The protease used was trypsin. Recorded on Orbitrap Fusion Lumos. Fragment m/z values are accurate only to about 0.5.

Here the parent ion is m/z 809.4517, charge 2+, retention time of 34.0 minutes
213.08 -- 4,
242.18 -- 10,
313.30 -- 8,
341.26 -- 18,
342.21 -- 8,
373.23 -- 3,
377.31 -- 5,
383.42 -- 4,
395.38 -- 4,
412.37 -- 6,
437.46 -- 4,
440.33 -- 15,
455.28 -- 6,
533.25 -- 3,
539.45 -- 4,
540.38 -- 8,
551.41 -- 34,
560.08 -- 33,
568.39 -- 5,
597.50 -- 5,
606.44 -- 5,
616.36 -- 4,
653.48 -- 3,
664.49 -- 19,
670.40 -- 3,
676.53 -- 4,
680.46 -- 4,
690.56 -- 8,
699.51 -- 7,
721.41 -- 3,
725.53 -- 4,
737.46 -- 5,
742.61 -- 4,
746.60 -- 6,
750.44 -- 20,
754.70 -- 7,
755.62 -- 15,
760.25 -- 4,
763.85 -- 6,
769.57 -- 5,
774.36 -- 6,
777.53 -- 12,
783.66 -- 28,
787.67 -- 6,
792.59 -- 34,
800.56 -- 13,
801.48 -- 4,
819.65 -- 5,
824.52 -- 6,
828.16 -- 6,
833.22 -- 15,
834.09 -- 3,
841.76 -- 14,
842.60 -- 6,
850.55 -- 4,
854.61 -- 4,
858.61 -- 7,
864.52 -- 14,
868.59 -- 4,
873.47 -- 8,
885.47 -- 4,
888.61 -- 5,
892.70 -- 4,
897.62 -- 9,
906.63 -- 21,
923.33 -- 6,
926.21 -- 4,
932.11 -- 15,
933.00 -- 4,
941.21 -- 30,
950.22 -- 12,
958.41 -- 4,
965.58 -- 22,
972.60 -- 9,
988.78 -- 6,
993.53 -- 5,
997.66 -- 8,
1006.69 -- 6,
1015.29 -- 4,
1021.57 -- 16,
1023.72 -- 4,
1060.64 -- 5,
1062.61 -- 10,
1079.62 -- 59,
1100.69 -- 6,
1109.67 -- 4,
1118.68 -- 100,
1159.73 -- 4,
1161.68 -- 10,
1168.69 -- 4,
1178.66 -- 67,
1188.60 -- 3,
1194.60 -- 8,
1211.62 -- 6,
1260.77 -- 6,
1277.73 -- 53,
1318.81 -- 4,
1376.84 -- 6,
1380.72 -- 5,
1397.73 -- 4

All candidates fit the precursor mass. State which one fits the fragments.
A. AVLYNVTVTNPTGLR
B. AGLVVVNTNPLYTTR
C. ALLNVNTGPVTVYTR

Final answer: B, AGLVVVNTNPLYTTR.

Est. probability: 99%
Fragment annotation:
| m/z | ion |
|---|---|
| 377.31 | y3 |
| 750.44 | y6 |
| 864.52 | y7 |
| 1079.62 | y9 |
| 1178.66 | y10 |
| 1277.73 | y11 |
| 1376.84 | y12 |
| 242.18 | b3 |
| 341.26 | b4 |
| 440.33 | b5 |
| 539.45 | b6 |
| 868.59 | b9 |
| 1062.61 | y9-NH3 |
| 1161.68 | y10-NH3 |
| 1260.77 | y11-NH3 |
| 737.46 | b8-NH3 |
| 850.55 | b9-H2O |
| 1060.64 | b11-H2O |
| 313.30 | a4 |
| 412.37 | a5 |
| 965.58 | y8 or b10 |
| 800.56 | prec-H2O 2+ |